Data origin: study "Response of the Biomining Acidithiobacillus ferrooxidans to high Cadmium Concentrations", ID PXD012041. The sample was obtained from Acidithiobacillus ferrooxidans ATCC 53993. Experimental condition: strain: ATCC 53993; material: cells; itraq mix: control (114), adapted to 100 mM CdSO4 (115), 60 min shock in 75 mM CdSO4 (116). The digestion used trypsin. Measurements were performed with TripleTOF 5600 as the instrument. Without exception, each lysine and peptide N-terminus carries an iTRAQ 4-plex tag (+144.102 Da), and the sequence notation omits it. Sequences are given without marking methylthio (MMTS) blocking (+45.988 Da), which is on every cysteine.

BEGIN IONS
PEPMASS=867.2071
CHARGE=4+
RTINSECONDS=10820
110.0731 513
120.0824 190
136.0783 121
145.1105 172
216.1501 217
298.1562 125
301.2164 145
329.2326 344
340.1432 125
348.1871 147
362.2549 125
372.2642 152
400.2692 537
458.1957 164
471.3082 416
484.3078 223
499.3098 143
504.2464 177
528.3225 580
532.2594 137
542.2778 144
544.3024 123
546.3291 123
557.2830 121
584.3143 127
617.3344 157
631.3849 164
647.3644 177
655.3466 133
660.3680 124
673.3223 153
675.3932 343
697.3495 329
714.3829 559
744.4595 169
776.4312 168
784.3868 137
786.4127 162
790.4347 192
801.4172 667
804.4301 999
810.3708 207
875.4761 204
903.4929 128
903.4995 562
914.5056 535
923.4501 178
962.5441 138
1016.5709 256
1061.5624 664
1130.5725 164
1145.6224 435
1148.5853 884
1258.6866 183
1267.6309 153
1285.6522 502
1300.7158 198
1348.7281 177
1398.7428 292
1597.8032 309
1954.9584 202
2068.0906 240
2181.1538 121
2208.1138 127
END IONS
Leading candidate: ALAAGFEVLELHMAHGYLLHSFLSPISNQR [high, 99%]
Modifications: only the fixed ones; Theoretical neutral mass: 3464.8149 Da; Error: -4.5 ppm; Order taken from the database: H12-Y17, S27-R30
What each peak is:
110.0731  immonium H
120.0824  immonium F
136.0783  immonium Y
216.1501  b1
329.2326  b2
340.1432  internal HMA
348.1871  internal SFL
372.2642  a3
400.2692  b3
471.3082  b4
504.2464  y4
528.3225  b5
617.3344  y5
675.3932  b6
697.3495  y6-NH3
714.3829  y6
784.3868  y7-NH3
786.4127  b7-H2O
790.4347  b14-H2O 2+
801.4172  y7
804.4301  b7
903.4995  b8
914.5056  y8
1016.5709  b9
1061.5624  y9
1130.5725  y10-H2O
1145.6224  b10
1148.5853  y10
1258.6866  b11
1267.6309  y11-H2O
1285.6522  y11
1398.7428  y12
1954.9584  b17
2068.0906  b18
2181.1538  b19
2208.1138  y19